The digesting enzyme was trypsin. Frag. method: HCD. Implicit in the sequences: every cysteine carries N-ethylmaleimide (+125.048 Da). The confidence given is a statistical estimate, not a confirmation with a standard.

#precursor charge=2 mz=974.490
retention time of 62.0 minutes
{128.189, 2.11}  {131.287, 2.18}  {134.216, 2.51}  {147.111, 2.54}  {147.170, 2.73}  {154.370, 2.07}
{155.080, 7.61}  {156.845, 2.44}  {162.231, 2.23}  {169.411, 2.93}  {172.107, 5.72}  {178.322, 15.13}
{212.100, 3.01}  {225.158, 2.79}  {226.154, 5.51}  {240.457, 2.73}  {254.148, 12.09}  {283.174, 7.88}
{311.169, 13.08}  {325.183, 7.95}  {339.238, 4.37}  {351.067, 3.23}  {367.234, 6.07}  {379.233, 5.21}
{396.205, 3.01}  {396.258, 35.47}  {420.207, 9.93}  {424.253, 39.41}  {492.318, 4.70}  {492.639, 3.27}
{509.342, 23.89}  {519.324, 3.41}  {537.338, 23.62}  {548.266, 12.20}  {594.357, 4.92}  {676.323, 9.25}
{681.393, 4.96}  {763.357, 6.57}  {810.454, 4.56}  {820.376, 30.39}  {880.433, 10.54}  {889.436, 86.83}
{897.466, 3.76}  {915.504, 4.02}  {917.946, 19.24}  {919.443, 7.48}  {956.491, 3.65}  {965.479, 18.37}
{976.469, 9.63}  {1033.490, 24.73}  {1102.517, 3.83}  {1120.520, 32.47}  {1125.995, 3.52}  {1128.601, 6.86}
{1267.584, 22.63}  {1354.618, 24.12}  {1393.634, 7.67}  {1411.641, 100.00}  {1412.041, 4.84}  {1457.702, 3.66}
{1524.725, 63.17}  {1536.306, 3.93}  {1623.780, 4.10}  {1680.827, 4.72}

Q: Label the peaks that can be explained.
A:
1411.641 y17
889.436 y21++
1524.725 y18
424.253 b5
396.258 a5
1120.520 y14
820.376 y10
1033.490 y13
1354.618 y16
509.342 a6
537.338 b6
1267.584 y15
917.946 y22++
965.479 precursor-H2O++
311.169 internal-GPGV
548.266 y6
254.148 internal-PGV
880.433 y21-H2O++
420.207 y4
976.469 y12
676.323 y8
325.183 b4
1393.634 y17-H2O
155.080 internal-GP
919.443 y11
1128.601 b13
763.357 y9
367.234 internal-PGVI
681.393 b8
594.357 b7
1680.827 y20
810.454 b9-H2O
1623.780 y19
1102.517 y14-H2O
519.324 b6-H2O
147.111 y1

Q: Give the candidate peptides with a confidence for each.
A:
- LGPGVIGSFSGGVGSGAGAGSEK (99%)

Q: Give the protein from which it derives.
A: MIT domain-containing protein (FGENESH: predicted gene_4.7, A0A0K3CCV5, Rhodotorula toruloides), residues 1089 to 1111.

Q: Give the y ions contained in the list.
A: y1, y4, y6, y8, y9, y10, y11, y12, y13, y14, y15, y16, y17, y18, y19, y20, y21 and y22.

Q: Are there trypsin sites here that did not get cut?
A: None.